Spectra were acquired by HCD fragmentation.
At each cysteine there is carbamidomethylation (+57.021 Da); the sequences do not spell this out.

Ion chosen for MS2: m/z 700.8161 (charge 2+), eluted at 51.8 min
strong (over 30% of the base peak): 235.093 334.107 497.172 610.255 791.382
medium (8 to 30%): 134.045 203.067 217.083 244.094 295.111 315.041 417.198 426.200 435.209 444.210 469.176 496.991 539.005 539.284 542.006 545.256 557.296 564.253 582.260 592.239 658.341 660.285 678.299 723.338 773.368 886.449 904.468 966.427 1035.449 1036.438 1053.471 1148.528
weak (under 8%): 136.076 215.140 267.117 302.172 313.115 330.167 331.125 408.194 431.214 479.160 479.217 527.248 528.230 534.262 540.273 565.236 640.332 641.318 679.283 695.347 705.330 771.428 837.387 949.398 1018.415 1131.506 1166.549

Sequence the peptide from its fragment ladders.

The precursor at m/z 700.8161, charge 2+, has a neutral mass of 1399.618 Da.

Take water plus a proton (19.018) as the start and read the y series from the C-terminus:
y1 134.045: +115.027 = D
y2 235.093: +101.048 = T
y4 435.209: +200.116 = a gap consistent with L/I + S, or T + V
y5 564.253: +129.044 = E
y6 678.299: +114.046 = N
y7 791.382: +113.083 = L/I
y8 904.468: +113.086 = L/I
Taking the last y ion from MH+ leaves 496.16 = an open gap

b ladder (N-terminus first), start = proton (1.007):
b2 203.067: +202.060 = a gap consistent with A + M, or D + S
b3 334.107: +131.040 = M
b4 497.172: +163.065 = Y
b5 610.255: +113.083 = L/I
b6 723.338: +113.083 = L/I
b7 837.387: +114.049 = N
b8 966.427: +129.040 = E
b10 1166.549: +200.122 = a gap consistent with L/I + S, or T + V
The whole peptide (MH+ - H2O) lies 216.07 above the last b ion, matching a gap consistent with D + T, or E + S

Partial sequence: [202.060]MYLLNE[200.122]TD. L = Leu or Ile.

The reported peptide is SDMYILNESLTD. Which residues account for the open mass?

202.060 = SD (calculated 202.059)
200.122 = SL (calculated 200.116)
Its calculated mass is 1399.618 Da, and the precursor gives 1399.618.

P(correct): 99%
Interpreted peaks:
| m/z | ion |
|---|---|
| 134.045 | y1 |
| 136.076 | imm(Y) |
| 203.067 | b2 |
| 215.140 | internal-LT |
| 217.083 | y2-H2O |
| 235.093 | y2 |
| 244.094 | internal-NE |
| 267.117 | internal-MY-CO |
| 295.111 | internal-MY |
| 302.172 | internal-SLT |
| 313.115 | internal-NES-H2O |
| 330.167 | y3-H2O |
| 331.125 | internal-NES |
| 334.107 | b3 |
| 408.194 | internal-MYI |
| 417.198 | y4-H2O |
| 431.214 | internal-ESLT |
| 435.209 | y4 |
| 444.210 | internal-LNES |
| 469.176 | a4 |
| 479.160 | b4-H2O |
| 497.172 | b4 |
| 564.253 | y5 |
| 582.260 | a5 |
| 592.239 | b5-H2O |
| 610.255 | b5 |
| 660.285 | y6-H2O |
| 678.299 | y6 |
| 695.347 | a6 |
| 705.330 | b6-H2O |
| 723.338 | b6 |
| 773.368 | y7-H2O |
| 791.382 | y7 |
| 837.387 | b7 |
| 886.449 | y8-H2O |
| 904.468 | y8 |
| 949.398 | b8-NH3 |
| 966.427 | b8 |
| 1035.449 | b9-H2O |
| 1036.438 | b9-NH3 |
| 1148.528 | b10-H2O |
| 1166.549 | b10 |